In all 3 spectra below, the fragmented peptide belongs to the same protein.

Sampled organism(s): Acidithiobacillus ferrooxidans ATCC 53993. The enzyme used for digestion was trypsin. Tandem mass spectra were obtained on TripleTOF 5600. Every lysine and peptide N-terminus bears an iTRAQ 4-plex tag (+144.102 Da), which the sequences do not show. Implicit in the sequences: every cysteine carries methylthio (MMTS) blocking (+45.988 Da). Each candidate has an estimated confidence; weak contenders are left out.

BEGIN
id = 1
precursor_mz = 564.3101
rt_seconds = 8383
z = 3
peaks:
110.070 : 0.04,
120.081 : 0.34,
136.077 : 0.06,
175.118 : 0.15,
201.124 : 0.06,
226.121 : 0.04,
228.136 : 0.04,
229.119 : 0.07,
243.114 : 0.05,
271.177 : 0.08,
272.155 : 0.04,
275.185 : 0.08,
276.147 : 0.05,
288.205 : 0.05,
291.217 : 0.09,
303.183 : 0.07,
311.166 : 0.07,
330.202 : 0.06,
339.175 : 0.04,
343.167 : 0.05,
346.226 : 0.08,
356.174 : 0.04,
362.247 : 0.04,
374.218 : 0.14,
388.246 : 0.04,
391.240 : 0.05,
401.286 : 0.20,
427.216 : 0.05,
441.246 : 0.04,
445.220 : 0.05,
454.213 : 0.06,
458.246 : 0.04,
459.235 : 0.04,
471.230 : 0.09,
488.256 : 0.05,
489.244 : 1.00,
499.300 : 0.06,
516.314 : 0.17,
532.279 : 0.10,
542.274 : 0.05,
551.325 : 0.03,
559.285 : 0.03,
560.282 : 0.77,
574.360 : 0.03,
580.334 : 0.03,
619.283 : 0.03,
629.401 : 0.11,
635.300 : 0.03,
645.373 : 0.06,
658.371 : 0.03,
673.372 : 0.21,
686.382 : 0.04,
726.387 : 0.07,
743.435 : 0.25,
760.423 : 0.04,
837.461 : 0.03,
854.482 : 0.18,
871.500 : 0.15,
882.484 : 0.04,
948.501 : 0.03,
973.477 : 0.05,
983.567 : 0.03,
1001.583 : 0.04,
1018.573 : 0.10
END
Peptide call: GTADAIFQNIDILR (99%)
Fragment matches: 120.081: immonium F, 175.118: y1, 201.124: internal ID-CO, 228.136: internal NI, 229.119: internal ID, 271.177: y2-NH3, 275.185: a2, 288.205: y2, 303.183: b2, 346.226: a3, 374.218: b3, 401.286: y3, 471.230: b4-H2O, 489.244: b4, 516.314: y4, 542.274: b5-H2O, 560.282: b5, 629.401: y5, 645.373: a6, 673.372: b6, 743.435: y6, 854.482: y7-NH3, 871.500: y7, 948.501: b8, 1018.573: y8

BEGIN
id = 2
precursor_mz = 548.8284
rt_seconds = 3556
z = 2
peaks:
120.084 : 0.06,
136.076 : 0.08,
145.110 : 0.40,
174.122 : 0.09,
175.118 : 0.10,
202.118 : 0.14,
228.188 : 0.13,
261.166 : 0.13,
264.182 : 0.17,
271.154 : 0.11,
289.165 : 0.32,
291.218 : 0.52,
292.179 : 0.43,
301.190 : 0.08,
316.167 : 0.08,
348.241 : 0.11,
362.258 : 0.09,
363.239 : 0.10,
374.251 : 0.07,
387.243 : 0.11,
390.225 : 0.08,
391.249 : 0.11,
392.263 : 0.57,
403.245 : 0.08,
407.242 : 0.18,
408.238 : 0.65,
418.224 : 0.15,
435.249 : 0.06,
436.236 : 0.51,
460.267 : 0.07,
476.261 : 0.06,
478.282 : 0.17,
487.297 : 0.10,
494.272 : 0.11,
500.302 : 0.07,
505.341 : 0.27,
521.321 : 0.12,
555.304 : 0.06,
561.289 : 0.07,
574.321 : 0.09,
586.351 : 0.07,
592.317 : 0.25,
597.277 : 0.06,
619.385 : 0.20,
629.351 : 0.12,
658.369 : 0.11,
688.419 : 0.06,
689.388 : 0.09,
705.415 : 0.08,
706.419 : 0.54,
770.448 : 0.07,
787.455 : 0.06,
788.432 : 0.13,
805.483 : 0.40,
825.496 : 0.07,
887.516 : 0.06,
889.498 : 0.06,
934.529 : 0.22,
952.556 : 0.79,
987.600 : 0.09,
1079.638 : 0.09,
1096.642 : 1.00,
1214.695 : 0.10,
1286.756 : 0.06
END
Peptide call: FVSNLTK (99%)
Fragment matches: 145.110: whole tag, 264.182: a1, 291.218: y1, 292.179: b1, 301.190: y4-H2O 2+, 374.251: y2-H2O, 391.249: b2, 392.263: y2, 403.245: y6 2+, 460.267: b3-H2O, 478.282: b3, 505.341: y3, 574.321: b4-H2O, 592.317: b4, 619.385: y4, 688.419: y5-H2O, 689.388: y5-NH3, 705.415: b5, 706.419: y5, 788.432: b6-H2O, 805.483: y6

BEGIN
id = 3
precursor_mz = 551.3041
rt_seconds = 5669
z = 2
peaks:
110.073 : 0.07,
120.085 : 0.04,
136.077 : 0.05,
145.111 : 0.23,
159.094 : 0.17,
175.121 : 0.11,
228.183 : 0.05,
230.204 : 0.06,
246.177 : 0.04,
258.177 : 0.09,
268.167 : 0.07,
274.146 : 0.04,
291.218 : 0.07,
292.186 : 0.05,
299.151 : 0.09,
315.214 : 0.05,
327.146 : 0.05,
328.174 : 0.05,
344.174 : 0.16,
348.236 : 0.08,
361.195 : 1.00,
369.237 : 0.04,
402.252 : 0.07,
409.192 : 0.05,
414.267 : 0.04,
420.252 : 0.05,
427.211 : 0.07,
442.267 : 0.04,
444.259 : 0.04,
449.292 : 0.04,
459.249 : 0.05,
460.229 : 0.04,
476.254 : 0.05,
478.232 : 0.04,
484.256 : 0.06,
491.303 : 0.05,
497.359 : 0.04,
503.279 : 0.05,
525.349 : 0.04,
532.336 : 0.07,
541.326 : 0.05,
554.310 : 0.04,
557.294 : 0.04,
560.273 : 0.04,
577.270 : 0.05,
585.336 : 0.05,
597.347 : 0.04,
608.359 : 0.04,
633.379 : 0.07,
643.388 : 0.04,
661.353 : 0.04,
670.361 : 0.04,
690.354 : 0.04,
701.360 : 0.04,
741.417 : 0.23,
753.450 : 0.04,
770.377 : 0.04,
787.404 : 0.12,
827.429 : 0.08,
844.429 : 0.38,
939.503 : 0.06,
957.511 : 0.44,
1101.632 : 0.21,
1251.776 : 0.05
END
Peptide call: LGPLTDWR (99%)
Fragment matches: 159.094: immonium W, 175.121: y1, 315.214: b2, 344.174: y2-NH3, 361.195: y2, 525.349: b4, 577.270: y4, 690.354: y5, 741.417: b6, 770.377: y6-NH3, 787.404: y6, 844.429: y7

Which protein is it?
Glucose-1-phosphate adenylyltransferase (glgC, A0A179BBB7).

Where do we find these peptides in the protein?
FVSNLTK (15-21), LGPLTDWR (36-43), GTADAIFQNIDILR (118-131).

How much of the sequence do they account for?
29 of 435 residues covered (7%).